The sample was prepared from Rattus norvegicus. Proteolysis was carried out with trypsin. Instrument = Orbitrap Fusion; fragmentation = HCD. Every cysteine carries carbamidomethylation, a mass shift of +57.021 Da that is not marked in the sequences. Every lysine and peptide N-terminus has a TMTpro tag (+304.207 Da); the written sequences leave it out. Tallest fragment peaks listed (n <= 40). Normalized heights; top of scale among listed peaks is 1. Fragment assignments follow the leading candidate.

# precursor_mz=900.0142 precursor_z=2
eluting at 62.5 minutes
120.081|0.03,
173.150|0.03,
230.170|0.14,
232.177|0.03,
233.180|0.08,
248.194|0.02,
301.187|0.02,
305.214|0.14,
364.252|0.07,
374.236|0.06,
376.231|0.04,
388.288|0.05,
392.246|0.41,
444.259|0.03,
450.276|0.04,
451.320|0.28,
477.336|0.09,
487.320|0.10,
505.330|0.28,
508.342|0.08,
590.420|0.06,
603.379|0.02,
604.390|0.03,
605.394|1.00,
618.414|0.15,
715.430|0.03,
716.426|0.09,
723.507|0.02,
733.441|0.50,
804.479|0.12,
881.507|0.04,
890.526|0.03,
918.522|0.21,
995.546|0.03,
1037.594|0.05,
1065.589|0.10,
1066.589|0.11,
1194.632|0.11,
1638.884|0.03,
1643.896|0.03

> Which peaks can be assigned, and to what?
451.320 is y1, 508.342 is y2, 605.394 is y3, 881.507 is y5, 995.546 is y6, 1066.589 is y7, 392.246 is b1, 505.330 is b2, 618.414 is b3, 733.441 is b4, 804.479 is b5, 918.522 is b6, 1065.589 is b7, 1194.632 is b8, 716.426 is y4-H2O, 487.320 is b2-H2O, 715.430 is b4-H2O, 364.252 is a1, 477.336 is a2, 590.420 is a3, 890.526 is a6, 1037.594 is a7, 120.081 is imm(F), 305.214 is tag ion

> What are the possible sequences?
{"SLLDANFEPGK": "99%"}

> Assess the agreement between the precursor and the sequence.
Using the theoretical m/z of 900.0134, one obtains an error of +0.9 ppm.

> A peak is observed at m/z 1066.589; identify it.
The peak at m/z 1066.589 is assigned to y7, which represents the last 7 residues (ANFEPGK), charge 1+.